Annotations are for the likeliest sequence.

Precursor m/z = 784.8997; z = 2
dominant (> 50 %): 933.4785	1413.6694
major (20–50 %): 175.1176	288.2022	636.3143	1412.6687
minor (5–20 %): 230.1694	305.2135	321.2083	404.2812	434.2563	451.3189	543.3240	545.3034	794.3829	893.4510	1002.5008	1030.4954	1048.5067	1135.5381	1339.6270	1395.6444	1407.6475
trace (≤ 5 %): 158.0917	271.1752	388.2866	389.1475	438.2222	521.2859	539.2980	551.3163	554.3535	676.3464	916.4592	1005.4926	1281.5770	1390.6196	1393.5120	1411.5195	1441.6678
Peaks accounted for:
  158.0917 y1-NH3
  175.1176 y1
  271.1752 y2-NH3
  288.2022 y2
  305.2135 tag ion
  389.1475 int MGAE
  434.2563 b1
  521.2859 b2
  545.3034 y5
  636.3143 b3
  676.3464 y6
  794.3829 b5
  893.4510 b6
  916.4592 y9-NH3
  933.4785 y9
  1030.4954 y10-H2O
  1048.5067 y10
  1135.5381 y11
Likeliest peptide: (tmtpro)-ESN(deam)GTVMGAELR
How sure: firm, 99%
Could also be: none close
Elemental formula: C58[13C]7H110N16[15N]2O24S | Calculated monoisotopic mass: 1567.7837 Da | Taxon: Mus musculus

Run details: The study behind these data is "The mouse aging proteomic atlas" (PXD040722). Source species: Mus musculus. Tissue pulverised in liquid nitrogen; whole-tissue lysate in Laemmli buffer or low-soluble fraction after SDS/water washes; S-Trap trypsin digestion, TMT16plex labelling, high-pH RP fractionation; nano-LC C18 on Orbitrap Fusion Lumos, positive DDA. Conditions of this sample: strain: C57BL/6J; genotype: wild type; mixed in run: ages 6, 15, 24 and 30 months. Digestion: trypsin. MS instrument: Orbitrap Fusion Lumos.